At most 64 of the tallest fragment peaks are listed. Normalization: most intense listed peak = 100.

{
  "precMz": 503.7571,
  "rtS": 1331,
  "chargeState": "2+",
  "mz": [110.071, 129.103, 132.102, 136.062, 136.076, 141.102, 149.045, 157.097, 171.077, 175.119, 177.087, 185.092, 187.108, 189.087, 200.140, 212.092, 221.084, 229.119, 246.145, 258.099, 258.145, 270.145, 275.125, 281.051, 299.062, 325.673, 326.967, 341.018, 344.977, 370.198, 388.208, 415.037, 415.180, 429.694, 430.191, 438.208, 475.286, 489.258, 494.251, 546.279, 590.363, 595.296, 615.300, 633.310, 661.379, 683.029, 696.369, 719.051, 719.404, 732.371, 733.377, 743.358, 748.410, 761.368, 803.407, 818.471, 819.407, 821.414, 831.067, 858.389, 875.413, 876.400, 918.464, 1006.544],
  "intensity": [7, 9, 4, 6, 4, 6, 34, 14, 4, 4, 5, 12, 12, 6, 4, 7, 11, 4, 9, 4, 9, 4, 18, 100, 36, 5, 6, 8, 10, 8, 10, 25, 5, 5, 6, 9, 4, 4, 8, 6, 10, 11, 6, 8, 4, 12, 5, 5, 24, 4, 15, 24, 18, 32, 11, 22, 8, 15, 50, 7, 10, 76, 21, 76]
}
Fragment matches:
| m/z | ion |
|---|---|
| 132.102 | y1 +I |
| 246.145 | y2 +N |
| 275.125 | b2 +HH |
| 388.208 | b3 +I |
| 489.258 | b4 +T |
| 546.279 | b5 +G |
| 633.310 | b6 +S |
| 761.368 | b7 +Q |
| 875.413 | b8 +N |
| 438.208 | b8 2+ |
| 229.119 | y2-NH3 |
| 370.198 | b3-H2O |
| 615.300 | b6-H2O |
| 743.358 | b7-H2O |
| 858.389 | b8-NH3 |
| 429.694 | b8-NH3 2+ |
| 733.377 | a7 |
| 110.071 | imm H |
Proposed peptide: HHITGSQNI
Estimated probability: 0.99
Monoisotopic mass: 1005.4992 Da
Precursor mass error: +0.5 ppm
Matched intensity: 20%
Source protein: Docking protein 4 (DOK4, Q8TEW6)
Position in protein: 272-280
Order taken from the database: none

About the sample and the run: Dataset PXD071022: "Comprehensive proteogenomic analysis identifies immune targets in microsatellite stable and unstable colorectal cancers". Species: Homo sapiens. Sample details: material: primary tumor tissue (colon); clinical group: colorectal adenocarcinoma; extract: HLA class I peptides (W6/32 immunoprecipitation). Was there a digestion step? No, the peptides were measured without protease treatment. Instrument used: Orbitrap Ascend.